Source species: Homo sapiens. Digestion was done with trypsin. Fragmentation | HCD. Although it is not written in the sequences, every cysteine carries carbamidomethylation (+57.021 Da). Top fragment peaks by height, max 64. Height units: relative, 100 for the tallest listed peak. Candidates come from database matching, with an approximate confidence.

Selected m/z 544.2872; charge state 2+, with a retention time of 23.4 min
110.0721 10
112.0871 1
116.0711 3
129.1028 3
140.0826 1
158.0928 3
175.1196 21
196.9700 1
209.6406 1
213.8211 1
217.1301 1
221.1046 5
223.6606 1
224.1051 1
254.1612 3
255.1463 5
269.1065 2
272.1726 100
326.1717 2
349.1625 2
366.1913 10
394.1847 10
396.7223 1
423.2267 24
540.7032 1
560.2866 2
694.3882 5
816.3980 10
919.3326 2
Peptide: (carb)-LDKQHTFR (0.70)
Assignments:
110.0721 10 H immonium
112.0871 1 R-NH3 immonium
116.0711 3 n/a
129.1028 3 a1
140.0826 1 n/a
158.0928 3 y1-NH3
175.1196 21 y1
196.9700 1 n/a
209.6406 1 n/a
213.8211 1 n/a
217.1301 1 n/a
221.1046 5 n/a
223.6606 1 n/a
224.1051 1 n/a
254.1612 3 n/a
255.1463 5 n/a
269.1065 2 n/a
272.1726 100 n/a
326.1717 2 n/a
349.1625 2 n/a
366.1913 10 n/a
394.1847 10 n/a
396.7223 1 n/a
423.2267 24 y3
540.7032 1 n/a
560.2866 2 y4
694.3882 5 n/a
816.3980 10 n/a
919.3326 2 n/a